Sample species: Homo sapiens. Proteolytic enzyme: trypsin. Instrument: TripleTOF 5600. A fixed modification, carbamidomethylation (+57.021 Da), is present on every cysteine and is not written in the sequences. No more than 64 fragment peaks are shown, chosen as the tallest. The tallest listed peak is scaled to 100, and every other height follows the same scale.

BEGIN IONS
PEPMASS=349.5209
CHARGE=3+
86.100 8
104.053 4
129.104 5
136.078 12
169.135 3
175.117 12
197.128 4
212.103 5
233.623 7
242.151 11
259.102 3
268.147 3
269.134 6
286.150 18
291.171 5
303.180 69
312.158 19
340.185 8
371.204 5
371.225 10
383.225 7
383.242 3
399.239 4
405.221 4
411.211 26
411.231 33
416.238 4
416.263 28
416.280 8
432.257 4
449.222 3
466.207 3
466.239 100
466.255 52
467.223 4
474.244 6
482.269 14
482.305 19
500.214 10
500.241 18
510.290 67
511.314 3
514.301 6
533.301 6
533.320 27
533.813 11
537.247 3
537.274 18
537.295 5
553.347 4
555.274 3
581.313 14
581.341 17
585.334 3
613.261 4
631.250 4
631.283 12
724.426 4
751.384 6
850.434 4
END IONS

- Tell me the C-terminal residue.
  Arginine, written R.

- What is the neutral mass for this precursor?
  It comes to 1045.541 Da, via (m/z − 1.00728) × 3.

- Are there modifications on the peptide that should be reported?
  No modification to report.

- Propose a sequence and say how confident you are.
  VPVDVAYQR
Reliability: 0.90

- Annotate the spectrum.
    136.078 Imm-Y
  169.135 a2
  175.117 y1
  197.128 b2
  233.623 y3++
  286.150 y2-NH3
  303.180 y2
  383.225 a4
  411.231 b4
  449.222 y3-NH3
  466.239 y3
  474.244 y8++
  510.290 b5
  537.274 y4
  581.341 b6
  751.384 y6
  850.434 y7

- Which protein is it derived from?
  Plectin (PLEC, Q15149), residues 3620 to 3628 (other genes whose proteins hold it: 1).